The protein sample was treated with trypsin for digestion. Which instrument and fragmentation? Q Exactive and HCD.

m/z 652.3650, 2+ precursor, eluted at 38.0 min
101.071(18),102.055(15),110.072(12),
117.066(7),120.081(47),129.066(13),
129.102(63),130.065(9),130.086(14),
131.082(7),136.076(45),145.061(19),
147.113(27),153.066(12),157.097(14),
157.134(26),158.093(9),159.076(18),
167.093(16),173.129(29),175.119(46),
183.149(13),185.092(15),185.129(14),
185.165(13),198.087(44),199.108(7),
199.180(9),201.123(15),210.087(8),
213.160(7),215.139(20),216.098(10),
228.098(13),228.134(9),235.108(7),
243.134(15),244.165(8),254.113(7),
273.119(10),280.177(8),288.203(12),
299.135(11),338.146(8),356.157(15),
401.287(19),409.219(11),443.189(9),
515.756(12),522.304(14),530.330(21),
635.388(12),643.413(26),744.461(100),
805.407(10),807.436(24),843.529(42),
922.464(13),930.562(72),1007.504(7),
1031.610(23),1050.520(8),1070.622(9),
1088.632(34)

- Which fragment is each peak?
  744.461	y6
930.562	y8
175.119	y1
198.087	b3-H2O
843.529	y7
1088.632	y10
173.129	internal-VT-CO
643.413	y5
1031.610	y9
530.330	y4
215.139	internal-TL
145.061	b2
401.287	y3
101.071	internal-AG-CO
159.076	internal-SA
102.055	immonium E
201.123	internal-VT
243.134	internal-LE
356.157	b5-H2O
129.066	internal-AG
288.203	y2
273.119	b4
216.098	b3
443.189	b6-H2O
1070.622	y10-H2O
158.093	y1-NH3
117.066	a2
131.082	internal-SA-CO

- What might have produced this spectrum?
  1) GSAGTSVTLEILR 99%

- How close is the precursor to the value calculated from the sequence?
  Using the theoretical m/z of 652.3644, one obtains an error of +0.9 ppm.